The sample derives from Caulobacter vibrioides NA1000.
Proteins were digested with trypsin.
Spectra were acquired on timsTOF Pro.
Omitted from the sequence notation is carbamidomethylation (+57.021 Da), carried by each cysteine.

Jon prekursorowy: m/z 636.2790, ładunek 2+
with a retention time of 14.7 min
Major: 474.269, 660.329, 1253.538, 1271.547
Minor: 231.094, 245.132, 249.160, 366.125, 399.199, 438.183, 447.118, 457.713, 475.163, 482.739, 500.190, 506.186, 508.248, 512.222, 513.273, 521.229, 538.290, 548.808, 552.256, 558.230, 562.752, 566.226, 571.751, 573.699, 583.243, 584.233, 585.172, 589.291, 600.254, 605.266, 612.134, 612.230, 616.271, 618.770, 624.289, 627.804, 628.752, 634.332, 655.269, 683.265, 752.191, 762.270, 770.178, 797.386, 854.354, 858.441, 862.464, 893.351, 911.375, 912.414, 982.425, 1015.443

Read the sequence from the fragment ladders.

The precursor appears at m/z 636.2790 with charge 2+; its neutral mass is 1270.543 Da.

For the y series, read from the C-terminus and start from water plus a proton (19.018):
y 474.269: +455.251 = a gap (residues unknown)
y 589.291: +115.022 = D
y 660.329: +71.038 = A
y 797.386: +137.057 = H
y 912.414: +115.028 = maybe D
From: last y ion; to: whole peptide (MH+); difference: 359.14 = a gap (residues unknown)

b ladder (N-terminus first), start = proton (1.007):
b2 231.094: +230.087 = maybe E + T; order not shown
b4 475.163: +244.069 = maybe D + E, or M(+15.99) + P; order not shown
b5 612.230: +137.067 = H
b6 683.265: +71.035 = A
b8 911.375: +228.110 = maybe D + L/I, or E + V, or M + P; order not shown
b9 982.425: +71.050 = A
The whole peptide (MH+ - H2O) lies 271.12 above the last b ion, matching maybe D + R; order not shown

The complement of y 912.414 lies 129.05 from b 231.094: E
The complement of y 474.269 lies 113.09 from b 911.375: L/I

These singly charged ions give only part of the sequence: [230.087]E[115.028]HADLA[271.12]. I and L are not distinguished.

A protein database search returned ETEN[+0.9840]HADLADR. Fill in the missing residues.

230.087: ET, 230.090 by calculation
115.028: N[+0.9840], 115.027 by calculation
271.12: DR, 271.128 by calculation
The whole peptide comes to 1270.543 Da, against 1270.543 measured.

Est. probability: 0.99
Annotated peaks: [(231.094, "b2"), (399.199, "y7++"), (474.269, "y4"), (475.163, "b4"), (512.222, "y9-H2O++"), (521.229, "y9++"), (562.752, "y10-H2O++"), (571.751, "y10++"), (584.233, "a5"), (589.291, "y5"), (612.230, "b5"), (655.269, "a6"), (660.329, "y6"), (683.265, "b6"), (797.386, "y7"), (893.351, "b8-H2O"), (911.375, "b8"), (912.414, "y8"), (982.425, "b9"), (1271.547, "precursor")]